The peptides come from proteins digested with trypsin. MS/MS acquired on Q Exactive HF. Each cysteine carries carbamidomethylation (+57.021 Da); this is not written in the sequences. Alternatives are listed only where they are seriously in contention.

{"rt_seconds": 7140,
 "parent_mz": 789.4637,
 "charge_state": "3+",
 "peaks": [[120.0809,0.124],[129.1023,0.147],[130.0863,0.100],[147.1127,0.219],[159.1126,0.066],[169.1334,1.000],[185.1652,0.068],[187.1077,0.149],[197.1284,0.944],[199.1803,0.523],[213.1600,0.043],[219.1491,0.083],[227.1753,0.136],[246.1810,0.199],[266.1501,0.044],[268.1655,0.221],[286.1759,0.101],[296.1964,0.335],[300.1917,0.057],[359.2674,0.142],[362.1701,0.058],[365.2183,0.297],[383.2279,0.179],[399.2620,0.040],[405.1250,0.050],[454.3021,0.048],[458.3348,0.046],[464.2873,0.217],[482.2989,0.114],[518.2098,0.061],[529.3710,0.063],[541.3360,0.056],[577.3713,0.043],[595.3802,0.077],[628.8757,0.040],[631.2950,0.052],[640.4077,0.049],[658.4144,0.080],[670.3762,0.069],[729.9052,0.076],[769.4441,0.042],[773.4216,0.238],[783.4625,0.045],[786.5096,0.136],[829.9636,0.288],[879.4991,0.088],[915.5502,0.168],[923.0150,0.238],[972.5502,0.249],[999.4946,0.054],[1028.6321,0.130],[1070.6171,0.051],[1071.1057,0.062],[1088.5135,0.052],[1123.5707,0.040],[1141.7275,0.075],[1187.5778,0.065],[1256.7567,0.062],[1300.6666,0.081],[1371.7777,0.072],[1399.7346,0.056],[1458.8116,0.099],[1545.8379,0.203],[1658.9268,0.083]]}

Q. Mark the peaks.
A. 169.1334 is int. PV-CO | 197.1284 is int. PV | 199.1803 is a2+ | 296.1964 is int. PVV | 829.9636 is y15++ | 972.5502 is y18++ | 773.4216 is y14++ | 923.0150 is y17++ | 268.1655 is int. VVS-H2O | 147.1127 is y1+ | 1545.8379 is y14+ | 246.1810 is y2+ | 383.2279 is int. PVVS | 915.5502 is y8+ | 187.1077 is int. VS | 129.1023 is y1-H2O+ | 359.2674 is y3+ | 227.1753 is b2+ | 786.5096 is y7+ | 1028.6321 is y9+ | 482.2989 is int. PVVSV | 286.1759 is int. VVS | 130.0863 is y1-NH3+ | 1458.8116 is y13+ | 879.4991 is y16++ | 1658.9268 is y15+ | 658.4144 is y6+ | 595.3802 is int. PVVSVI | 729.9052 is y13++ | 1141.7275 is y10+ | 1371.7777 is y12+ | 185.1652 is int. VI-CO | 159.1126 is int. VS-CO | 529.3710 is y5+ | 1256.7567 is y11+ | 300.1917 is int. SVI | 1070.6171 is y20++ | 405.1250 is int. SSDD | 640.4077 is y6-H2O+ | 458.3348 is y4+ | 783.4625 is prec-H2O+++ | 213.1600 is int. VI | 628.8757 is y11++ | 399.2620 is int. VSVI

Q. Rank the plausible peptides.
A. LIPVVSVISSDDLLEKEAVLVK (99%)

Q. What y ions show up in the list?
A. y1, y2, y3, y4, y5, y6, y7, y8, y9, y10, y11, y12, y13, y14, y15, y16, y17, y18 and y20.

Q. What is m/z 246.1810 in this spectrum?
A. That peak, m/z 246.1810, is y2+: the last 2 residues (VK), charge 1+.